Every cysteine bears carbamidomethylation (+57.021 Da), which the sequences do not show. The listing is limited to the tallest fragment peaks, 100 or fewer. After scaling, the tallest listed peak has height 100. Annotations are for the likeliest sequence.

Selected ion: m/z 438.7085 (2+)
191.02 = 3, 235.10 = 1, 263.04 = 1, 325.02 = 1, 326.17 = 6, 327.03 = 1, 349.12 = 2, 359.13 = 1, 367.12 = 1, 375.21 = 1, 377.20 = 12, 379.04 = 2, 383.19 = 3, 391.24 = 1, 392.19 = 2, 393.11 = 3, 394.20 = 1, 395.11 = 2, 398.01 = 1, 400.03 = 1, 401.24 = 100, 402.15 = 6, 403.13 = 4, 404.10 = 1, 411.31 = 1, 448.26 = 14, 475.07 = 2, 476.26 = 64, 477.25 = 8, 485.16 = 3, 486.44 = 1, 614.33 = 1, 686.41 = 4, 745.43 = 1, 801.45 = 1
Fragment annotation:
191.02,y2
401.24,y4
377.20,b3
476.26,b4
686.41,b6
383.19,y4-H2O
448.26,a4
402.15,y4 13C
477.25,b4 13C
Best match: DFNVPLDG
Conf.: 99%
Bonds covered: 3 of 7
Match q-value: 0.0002
Species: Schizosaccharomyces pombe
Measured neutral mass: 875.402 Da
Residues whose order the peaks leave open: D1-N3, P5-L6, D7-G8

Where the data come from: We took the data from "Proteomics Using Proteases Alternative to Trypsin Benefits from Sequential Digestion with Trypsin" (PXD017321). Derived from Schizosaccharomyces pombe OY26. Recorded for this sample: strain: oy26; material: whole cell lysate; extract: in-gel digest with AspN. The digesting enzyme was Asp-N. The mass spectrometer used was LTQ Orbitrap Elite, with CID as the fragmentation method. Fragment m/z values are accurate only to about 0.5.